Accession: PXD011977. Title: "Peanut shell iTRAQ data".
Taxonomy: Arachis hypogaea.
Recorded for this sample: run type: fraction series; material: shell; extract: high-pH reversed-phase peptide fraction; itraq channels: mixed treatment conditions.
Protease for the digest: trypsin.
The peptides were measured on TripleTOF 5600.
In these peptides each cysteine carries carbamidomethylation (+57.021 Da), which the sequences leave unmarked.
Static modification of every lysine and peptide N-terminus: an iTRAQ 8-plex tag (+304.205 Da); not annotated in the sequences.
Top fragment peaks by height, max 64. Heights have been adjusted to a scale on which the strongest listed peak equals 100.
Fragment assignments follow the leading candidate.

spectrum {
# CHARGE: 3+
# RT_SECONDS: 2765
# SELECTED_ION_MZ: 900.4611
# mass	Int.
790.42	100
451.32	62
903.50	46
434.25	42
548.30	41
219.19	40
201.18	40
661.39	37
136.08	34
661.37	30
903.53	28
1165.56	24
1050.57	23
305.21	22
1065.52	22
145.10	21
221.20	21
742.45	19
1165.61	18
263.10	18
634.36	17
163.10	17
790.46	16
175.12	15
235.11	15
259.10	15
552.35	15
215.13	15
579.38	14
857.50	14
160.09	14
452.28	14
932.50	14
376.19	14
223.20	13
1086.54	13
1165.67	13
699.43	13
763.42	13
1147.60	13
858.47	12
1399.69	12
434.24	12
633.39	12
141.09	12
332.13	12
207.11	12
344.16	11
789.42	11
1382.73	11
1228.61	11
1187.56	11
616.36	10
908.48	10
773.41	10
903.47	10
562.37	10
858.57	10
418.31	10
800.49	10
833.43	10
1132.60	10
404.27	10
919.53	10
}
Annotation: {"y1": 451.32, "y2": 579.38, "y3": 742.45, "y6": 1086.54, "b1": 434.25, "b2": 548.30, "b3": 661.39, "b4": 790.42, "b5": 903.50, "b6": 1050.57, "b7": 1165.61, "b9": 1399.69, "b4-NH3": 773.41, "b7-H2O": 1147.60, "a3": 633.39, "internal-FS-CO": 207.11, "internal-FS": 235.11, "internal-FD": 263.10, "internal-IFD": 376.19, "immonium Y": 136.08, "intact tag": 305.21}
Peptide: ENLEIFDFSLTNDDYQK
Match confidence: 0.99
Mods: only the fixed ones
Theoretical neutral mass: 2698.3588 Da
Mass error: +1.0 ppm
Matched intensity: 47%
Bonds covered: 12 of 16
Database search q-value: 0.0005
Measured neutral mass: 2698.361 Da
Stretches of unproven order: F8-S9, L10-T11, N12-D14